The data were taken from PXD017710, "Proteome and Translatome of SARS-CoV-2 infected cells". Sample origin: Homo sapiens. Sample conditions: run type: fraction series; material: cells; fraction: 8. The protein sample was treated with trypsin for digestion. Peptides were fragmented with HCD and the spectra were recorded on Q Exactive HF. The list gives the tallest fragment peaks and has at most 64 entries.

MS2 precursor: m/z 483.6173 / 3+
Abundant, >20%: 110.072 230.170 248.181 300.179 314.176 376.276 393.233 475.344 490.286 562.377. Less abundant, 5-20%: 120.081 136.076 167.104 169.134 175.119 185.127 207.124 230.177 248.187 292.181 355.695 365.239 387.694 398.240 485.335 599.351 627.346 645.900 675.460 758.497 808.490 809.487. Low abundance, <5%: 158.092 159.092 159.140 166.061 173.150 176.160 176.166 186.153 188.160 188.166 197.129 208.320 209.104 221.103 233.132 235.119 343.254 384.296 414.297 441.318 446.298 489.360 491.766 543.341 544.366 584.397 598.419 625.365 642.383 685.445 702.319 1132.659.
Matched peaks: 376.276 -> y1 +K[+229.1629] | 475.344 -> y2 +V | 562.377 -> y3 +S | 675.460 -> y4 +L | 393.233 -> b1 +[+229.1629]-Y | 490.286 -> b2 +P | 627.346 -> b3 +H | 314.176 -> b3++ | 387.694 -> b4++ +M[+15.9949] | 544.366 -> y3-H2O | 758.497 -> y5-CH4SO | 365.239 -> a1 | 599.351 -> a3 | 207.124 -> internal-PH-CO | 235.119 -> internal-PH | 110.072 -> immonium H | 136.076 -> immonium Y | 230.170 -> tag ion
Best match: [+229.1629]-YPHM[+15.9949]LSVK[+229.1629]
Confidence: firm
Modified residues: a TMT 6/10/11-plex tag on the N-terminus, oxidation on M4 and a TMT 6/10/11-plex tag on K8; Molecular formula: C61[13C]8H111N13[15N]2O16S; Monoisotopic mass: 1447.8263 Da; Precursor error: +2.6 ppm; Cleavages seen: 7 of 7; From protein: U6 snRNA-associated Sm-like protein LSm2 (LSM2, Q9Y333); Species: Homo sapiens; Neutral mass: 1447.830 Da; Order taken from the database: none